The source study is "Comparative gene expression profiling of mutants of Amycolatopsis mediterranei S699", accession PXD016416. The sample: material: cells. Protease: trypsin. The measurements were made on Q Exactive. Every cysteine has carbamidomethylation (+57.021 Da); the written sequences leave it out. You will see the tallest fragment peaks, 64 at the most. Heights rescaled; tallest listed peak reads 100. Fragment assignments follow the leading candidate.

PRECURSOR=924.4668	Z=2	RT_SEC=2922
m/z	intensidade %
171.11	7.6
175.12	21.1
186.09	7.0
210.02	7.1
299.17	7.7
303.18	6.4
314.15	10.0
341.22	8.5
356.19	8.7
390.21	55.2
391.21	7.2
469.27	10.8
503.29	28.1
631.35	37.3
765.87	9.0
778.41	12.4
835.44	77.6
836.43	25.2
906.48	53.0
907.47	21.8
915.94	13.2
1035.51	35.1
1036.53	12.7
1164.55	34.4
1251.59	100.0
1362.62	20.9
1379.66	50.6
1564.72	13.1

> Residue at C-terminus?
R, that is, arginine.

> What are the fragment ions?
[(175.12, "y1 +R"), (303.18, "y2 +Q"), (390.21, "y3 +S"), (503.29, "y4 +L"), (631.35, "y5 +Q"), (778.41, "y6 +F"), (835.44, "y7 +G"), (906.48, "y8 +A"), (1035.51, "y9 +E"), (1164.55, "y10 +E"), (1251.59, "y11 +S"), (1379.66, "y12 +Q"), (1564.72, "y14 +GQ"), (171.11, "b2 +LG"), (341.22, "b4 +IG"), (469.27, "b5 +Q"), (1362.62, "y12-NH3"), (915.94, "precursor-NH3 2+"), (186.09, "internal GQ"), (299.17, "internal IGQ"), (314.15, "internal GQQ"), (356.19, "internal GIGQ")]

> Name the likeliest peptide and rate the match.
LGIGQQSEEAGFQLSQR (prob. 0.99)